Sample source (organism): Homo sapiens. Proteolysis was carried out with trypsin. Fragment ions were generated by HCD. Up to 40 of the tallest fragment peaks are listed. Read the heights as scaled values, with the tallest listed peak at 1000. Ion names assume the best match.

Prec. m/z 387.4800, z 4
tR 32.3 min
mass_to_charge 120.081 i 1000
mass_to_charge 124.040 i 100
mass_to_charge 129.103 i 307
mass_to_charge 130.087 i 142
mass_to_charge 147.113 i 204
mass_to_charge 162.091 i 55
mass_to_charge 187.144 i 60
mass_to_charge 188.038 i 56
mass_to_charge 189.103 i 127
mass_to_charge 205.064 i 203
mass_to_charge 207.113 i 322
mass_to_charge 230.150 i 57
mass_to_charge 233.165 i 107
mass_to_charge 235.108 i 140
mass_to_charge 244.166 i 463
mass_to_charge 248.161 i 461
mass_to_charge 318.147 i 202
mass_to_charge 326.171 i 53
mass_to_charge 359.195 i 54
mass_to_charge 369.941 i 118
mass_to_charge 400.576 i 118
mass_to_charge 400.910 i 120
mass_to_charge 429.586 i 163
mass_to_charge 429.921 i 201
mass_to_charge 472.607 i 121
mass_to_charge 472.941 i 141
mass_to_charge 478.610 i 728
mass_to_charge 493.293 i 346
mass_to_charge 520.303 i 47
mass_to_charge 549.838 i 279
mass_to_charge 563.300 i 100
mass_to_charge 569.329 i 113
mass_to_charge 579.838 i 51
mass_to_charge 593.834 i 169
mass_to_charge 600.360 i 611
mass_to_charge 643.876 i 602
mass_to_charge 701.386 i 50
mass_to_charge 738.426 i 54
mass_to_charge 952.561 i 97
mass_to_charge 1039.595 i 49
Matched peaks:
120.081 immonium F
129.103 y1-H2O
130.087 y1-NH3
147.113 y1
189.103 y3^2
207.113 internal-FS-CO
230.150 y2-H2O
233.165 a2
235.108 internal-FS
248.161 y2
359.195 y3-H2O
400.576 y10^3
400.910 y10^3+i
429.586 y11^3
429.921 y11^3+i
478.610 y12^3
493.293 y8^2
549.838 y9^2
600.360 y10^2
643.876 y11^2
701.386 y6
Top candidate: IFSTLKRPQVETK
ID confidence: 99%
PTMs: none
Calculated mass: 1545.8879 Da
Precursor mass error: +1.9 ppm
Share of listed intensity explained: 73%
Bond coverage: 9 of 12
Measured neutral mass: 1545.891 Da